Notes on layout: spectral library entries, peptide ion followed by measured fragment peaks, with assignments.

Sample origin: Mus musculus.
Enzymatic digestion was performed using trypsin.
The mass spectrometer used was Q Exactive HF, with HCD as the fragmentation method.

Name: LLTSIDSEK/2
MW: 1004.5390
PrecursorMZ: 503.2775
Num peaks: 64
147.113 8 y1
149.045 27
161.092 2 internal-TS-CO
167.056 22
171.077 3 internal-TS-H2O
173.129 3 internal-SI-CO
178.053 5
187.108 2
189.087 5 internal-TS
199.181 73 a2
201.124 3 internal-SI
208.548 5
208.560 27
210.026 3
215.139 4 internal-LT
221.085 11
221.128 2
223.064 7
225.043 5
227.176 22 b2
239.095 15
258.145 3 y2-H2O
265.995 2
272.124 2
276.156 4 y2
281.051 18
284.161 3
285.010 2
287.150 3 y5-H2O^2
299.062 96
305.052 3
316.151 3 internal-SID
328.223 2 b3
341.019 3
344.977 23
345.177 2 y3-H2O
355.070 4
359.029 22
363.188 16 y3
373.209 2
402.608 5
415.037 31
417.198 4 internal-TSID
437.730 7 y8-H2O^2
451.727 5
457.004 4
478.214 17 y4
485.243 2
486.221 2
494.271 3 precursor-H2O^2
591.298 14 y5
597.252 2
615.262 2
633.273 2
645.304 2
660.319 3 y6-H2O
678.331 23 y6
735.351 2
743.362 2
761.369 7 y7-H2O
779.379 100 y7
789.364 12
874.454 7 y8-H2O
892.463 15 y8
Match confidence: 99%

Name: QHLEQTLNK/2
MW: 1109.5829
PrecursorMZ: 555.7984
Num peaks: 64
144.066 7
147.113 34 y1
178.054 15
186.077 6
189.057 8
204.087 8
209.093 8
217.052 11
220.119 21
221.104 33
226.119 27
227.049 8
232.112 5
234.091 6
244.130 19 y2-NH3
244.992 11
248.114 25 b2-H2O
249.099 100 b2-NH3
249.114 7
261.156 49 y2
262.086 13
266.125 17 b2
270.146 6
305.064 24
326.057 9
334.188 6
351.173 5
360.179 5 b6-H2O^2
361.198 9 b3-H2O
362.182 26 b3-NH3
374.241 9 y3
384.055 7
426.090 6
434.194 5
472.239 6 internal-LEQT
475.288 14 y4
490.241 7 b4-H2O
491.225 19 b4-NH3
491.772 17 y8^2
508.253 9 b4
536.214 5
538.281 11
546.795 52 precursor-H2O^2
586.325 5 y5-NH3
603.347 14 y5
607.252 15
609.227 7
618.300 8 b5-H2O
619.287 11 b5-NH3
678.290 5
701.338 18
702.323 21
714.026 5
714.096 7
719.348 9 b6-H2O
720.335 6 b6-NH3
732.389 39 y6
800.358 6
814.426 5
815.410 9
832.435 10 b7-H2O
845.473 51 y7
946.477 13 b8-H2O
947.463 13 b8-NH3
Match confidence: 99%

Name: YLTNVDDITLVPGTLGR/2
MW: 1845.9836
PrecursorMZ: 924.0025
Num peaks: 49
149.643 2
170.186 2
175.119 3 y1
184.074 2
186.124 2
188.104 2 internal-TN-CO
192.546 3
204.086 4
215.140 2 internal-LT
216.098 9 internal-TN
230.391 2
249.160 12 a2
277.155 8 b2
282.393 3
305.060 20
314.797 2
315.166 5 internal-TNV
329.182 2 internal-LTN
378.202 5 b3
430.193 3 internal-TNVD
474.235 3 b4-H2O
475.221 3 b4-NH3
492.247 5 b4
503.297 4 y5
545.220 3
546.294 3
591.314 7 b5
600.293 5
600.347 100 y6
640.287 4
658.303 3
666.829 2
699.415 23 y7
714.522 6
779.851 3
803.364 3 b7-H2O
812.499 14 y8
821.363 4 b7
906.465 3
913.547 39 y9
917.432 3 b8-NH3
984.499 3
1017.482 3 b9-H2O
1026.628 10 y10
1141.654 11 y11
1256.685 38 y12
1355.751 10 y13
1469.789 6 y14
1570.844 6 y15
Match confidence: 99%

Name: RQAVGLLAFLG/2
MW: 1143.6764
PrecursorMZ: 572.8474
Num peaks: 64
143.118 2
147.113 2
157.134 3 internal-LA-CO
171.113 2 y2-H2O
175.119 4
185.129 3 internal-LA
187.144 6
189.124 20 y2
191.118 3 internal-AF-CO
199.181 6 internal-LL-CO
201.113 2
215.139 3
219.113 3 internal-AF
227.176 2 internal-LL
233.165 12 internal-FL-CO
261.160 8 internal-FL
267.118 2
272.136 3
289.142 2
289.162 2
299.195 2
305.058 8
313.193 5 b6^2
336.193 2 y3
340.641 2
355.738 2
369.735 17 b7^2
376.634 3
391.256 3
396.248 2 b8-H2O^2
402.247 4
405.254 9 b8^2
455.273 2 b4
493.244 2
502.249 3
503.258 5
512.296 3 b5
515.332 4
529.239 2
529.575 2
535.242 6
535.576 3
567.258 3
586.368 3
597.384 3 a6
616.342 2
625.379 32 b6
673.400 4
673.819 2
710.472 4 a7
718.433 3
738.463 33 b7
745.327 2
753.832 3
781.506 15 a8
786.483 2
802.359 2
809.500 100 b8
860.514 2
928.575 31 a9
930.516 3
956.569 71 b9
973.593 3
1072.662 2
Match confidence: 99%

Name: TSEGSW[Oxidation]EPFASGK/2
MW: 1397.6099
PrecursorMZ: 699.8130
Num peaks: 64
143.082 10
147.113 19 y1
160.043 9
161.092 26 a2
171.077 21 b2-H2O
175.087 19
175.120 5
178.054 25
189.087 30 b2
199.072 8 internal-SE-H2O
204.135 14 y2
210.026 18
210.252 10
210.265 51
210.286 9
210.295 10
210.304 10
210.312 5
213.124 10
217.082 5 internal-SE
218.150 7
227.103 6 internal-EP
245.129 5 internal-PF
256.093 8
291.167 39 y3
300.119 15 b3-H2O
305.064 9
329.194 7
332.125 5 internal-W[Oxidation]E
332.145 6
362.203 23 y4
401.725 7
403.198 5 internal-PFAS
440.158 9
444.222 19
458.168 6
460.220 6 y8-H2O^2
509.274 5 y5
527.223 6
574.774 5
584.317 7
585.301 5
587.244 38
588.316 7 y6-H2O
606.325 100 y6
614.153 8
639.798 5
656.263 7
672.331 23
691.813 5
717.357 13 y7-H2O
735.370 22 y7
741.210 8
748.656 7
748.990 10
749.325 7
838.401 7
854.292 6
937.443 21 y8
1024.476 11 y9
1063.485 5 y10-H2O
1081.497 43 y10
1192.525 6 y11-H2O
1210.532 13 y11
Match confidence: 90%